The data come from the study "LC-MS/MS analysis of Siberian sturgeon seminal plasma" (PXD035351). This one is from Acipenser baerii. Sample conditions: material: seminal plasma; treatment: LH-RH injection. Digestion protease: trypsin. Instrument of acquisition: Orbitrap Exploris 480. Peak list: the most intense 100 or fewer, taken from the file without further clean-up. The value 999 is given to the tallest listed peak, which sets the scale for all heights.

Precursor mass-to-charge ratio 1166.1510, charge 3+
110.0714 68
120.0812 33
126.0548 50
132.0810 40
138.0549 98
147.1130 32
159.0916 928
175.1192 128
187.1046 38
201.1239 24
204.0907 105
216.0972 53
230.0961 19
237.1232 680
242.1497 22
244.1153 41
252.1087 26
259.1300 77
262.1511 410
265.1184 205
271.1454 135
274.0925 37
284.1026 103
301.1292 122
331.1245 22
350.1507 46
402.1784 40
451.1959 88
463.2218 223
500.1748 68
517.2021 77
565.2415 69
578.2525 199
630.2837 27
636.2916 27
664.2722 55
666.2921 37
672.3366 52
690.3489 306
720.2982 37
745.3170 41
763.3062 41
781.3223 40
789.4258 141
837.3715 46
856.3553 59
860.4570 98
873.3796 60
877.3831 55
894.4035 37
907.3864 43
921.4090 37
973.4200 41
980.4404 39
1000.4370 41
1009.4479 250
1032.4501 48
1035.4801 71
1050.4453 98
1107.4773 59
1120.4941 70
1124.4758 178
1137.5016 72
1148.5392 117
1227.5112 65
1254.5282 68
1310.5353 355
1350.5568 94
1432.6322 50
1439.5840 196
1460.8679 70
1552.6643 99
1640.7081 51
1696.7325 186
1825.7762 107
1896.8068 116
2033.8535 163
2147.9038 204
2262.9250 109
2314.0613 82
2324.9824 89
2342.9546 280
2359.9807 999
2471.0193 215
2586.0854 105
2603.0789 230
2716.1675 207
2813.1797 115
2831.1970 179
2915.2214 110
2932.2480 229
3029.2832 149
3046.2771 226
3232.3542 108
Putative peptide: TYWNTDLNEPN[+0.9840]NHAEGSLEGEDC[+45.9877]AVLNSNSR
How sure: 60%
Competing matches: TYWNTDLNEPNN[+0.9840]HAEGSLEGEDC[+45.9877]AVLNSNSR (40%)
The peaks do not settle the modification site.
Fragment ions (top candidate):
m/z 110.0714: imm. H
m/z 159.0916: imm. W
m/z 175.1192: y1
m/z 201.1239: int(SL)
m/z 216.0972: int(NT)
m/z 237.1232: a2
m/z 252.1087: int(NH)
m/z 262.1511: y2
m/z 265.1184: b2
m/z 301.1292: int(WN)
m/z 331.1245: int(NTD)
m/z 350.1507: int(YW)
m/z 402.1784: int(WNT)
m/z 451.1959: b3
m/z 463.2218: y4
m/z 517.2021: int(WNTD)
m/z 565.2415: b4
m/z 664.2722: int(PN[+0.9840]NHAE)
m/z 666.2921: b5
m/z 672.3366: y6-18
m/z 690.3489: y6
m/z 720.2982: y13^2
m/z 763.3062: b6-18
m/z 781.3223: b6
m/z 789.4258: y7
m/z 860.4570: y8
m/z 877.3831: b7-17
m/z 894.4035: b7
m/z 1009.4479: y9
m/z 1107.4773: y10-17
m/z 1124.4758: y10
m/z 1137.5016: b9
m/z 1310.5353: y12
m/z 1439.5840: y13
m/z 1552.6643: y14
m/z 1696.7325: y16
m/z 1825.7762: y17
m/z 1896.8068: y18
m/z 2033.8535: y19
m/z 2147.9038: y20
m/z 2262.9250: y21
m/z 2342.9546: y22-17
m/z 2359.9807: y22
m/z 2471.0193: b22-17
m/z 2586.0854: y24-17
m/z 2603.0789: y24
m/z 2716.1675: y25
m/z 2813.1797: y26-18
m/z 2831.1970: y26
m/z 2915.2214: y27-17
m/z 2932.2480: y27
m/z 3029.2832: y28-17
m/z 3046.2771: y28
m/z 3232.3542: y29